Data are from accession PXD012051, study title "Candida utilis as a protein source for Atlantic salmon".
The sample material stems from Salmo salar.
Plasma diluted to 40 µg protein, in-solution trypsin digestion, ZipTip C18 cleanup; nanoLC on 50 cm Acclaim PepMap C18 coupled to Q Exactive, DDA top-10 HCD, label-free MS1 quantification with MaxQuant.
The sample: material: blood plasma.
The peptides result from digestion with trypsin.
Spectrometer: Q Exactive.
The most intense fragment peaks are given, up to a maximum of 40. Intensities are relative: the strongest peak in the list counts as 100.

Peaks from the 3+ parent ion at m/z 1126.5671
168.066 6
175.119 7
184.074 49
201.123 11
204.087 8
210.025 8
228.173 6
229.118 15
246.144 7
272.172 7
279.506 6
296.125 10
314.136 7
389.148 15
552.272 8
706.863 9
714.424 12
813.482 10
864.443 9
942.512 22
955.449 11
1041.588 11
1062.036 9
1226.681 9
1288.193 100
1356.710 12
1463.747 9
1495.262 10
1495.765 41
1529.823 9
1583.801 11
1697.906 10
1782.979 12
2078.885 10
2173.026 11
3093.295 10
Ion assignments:
175.119 y1+
272.172 y2+
714.424 y6+
813.482 y7+
942.512 y8+
1041.588 y9+
1226.681 y11+
1583.801 y14+
1782.979 y16+
1288.193 y23++
1495.262 y27++
229.118 b2+
389.148 b3+
201.123 a2+
296.125 int. PDT-H2O
314.136 int. PDT
Leading candidate: DLC[+57.0215]PDTTPPIEDQIAKEVENAVEVISEIPR [very likely]
Modified residues: carbamidomethylation on C3 | Error: +2.6 ppm | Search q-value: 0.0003 | Protein's organism: Salmo salar | Order taken from the database: D1-L2, P4-T7, P8-I14, A15-K16, E17-E19, N20-A21, I25-I28